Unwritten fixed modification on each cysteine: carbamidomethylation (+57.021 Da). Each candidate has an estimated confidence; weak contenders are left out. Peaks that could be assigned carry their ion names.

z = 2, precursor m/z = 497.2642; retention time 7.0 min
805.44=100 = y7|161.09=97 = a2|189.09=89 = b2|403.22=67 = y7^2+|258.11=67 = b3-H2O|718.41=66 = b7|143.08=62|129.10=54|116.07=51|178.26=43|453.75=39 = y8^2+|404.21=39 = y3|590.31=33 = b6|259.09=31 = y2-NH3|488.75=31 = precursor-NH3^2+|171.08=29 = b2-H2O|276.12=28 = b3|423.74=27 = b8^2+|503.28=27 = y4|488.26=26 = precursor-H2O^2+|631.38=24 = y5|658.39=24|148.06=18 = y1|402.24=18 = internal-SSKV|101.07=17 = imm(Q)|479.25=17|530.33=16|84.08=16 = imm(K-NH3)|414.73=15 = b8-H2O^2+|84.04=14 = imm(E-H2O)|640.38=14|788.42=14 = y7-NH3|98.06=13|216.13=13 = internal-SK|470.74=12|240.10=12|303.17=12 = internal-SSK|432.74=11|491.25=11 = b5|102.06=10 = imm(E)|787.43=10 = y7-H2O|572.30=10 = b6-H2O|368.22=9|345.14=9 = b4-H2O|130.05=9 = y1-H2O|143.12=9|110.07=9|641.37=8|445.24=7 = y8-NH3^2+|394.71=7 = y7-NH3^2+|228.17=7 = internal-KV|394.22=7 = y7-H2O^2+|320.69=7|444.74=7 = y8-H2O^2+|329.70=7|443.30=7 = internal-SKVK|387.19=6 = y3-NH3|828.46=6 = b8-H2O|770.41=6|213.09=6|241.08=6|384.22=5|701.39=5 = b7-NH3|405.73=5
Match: STSSKVKQE (0.99)
Modifications: none
Chemical formula: C40H72N12O17
Precursor error: +0.0 ppm
Share of listed intensity explained: 73%
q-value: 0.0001
Protein match: E3 ubiquitin-protein ligase RBBP6 (RBBP6, Q7Z6E9)
Taxon: Homo sapiens
Neutral mass: 992.514 Da
Residues whose order the peaks leave open: none

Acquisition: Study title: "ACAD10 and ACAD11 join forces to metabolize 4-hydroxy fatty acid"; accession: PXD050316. This one is from Homo sapiens. Digestion: Glu-C. The measurements used Orbitrap Fusion Lumos as the mass spectrometer and HCD for fragmentation.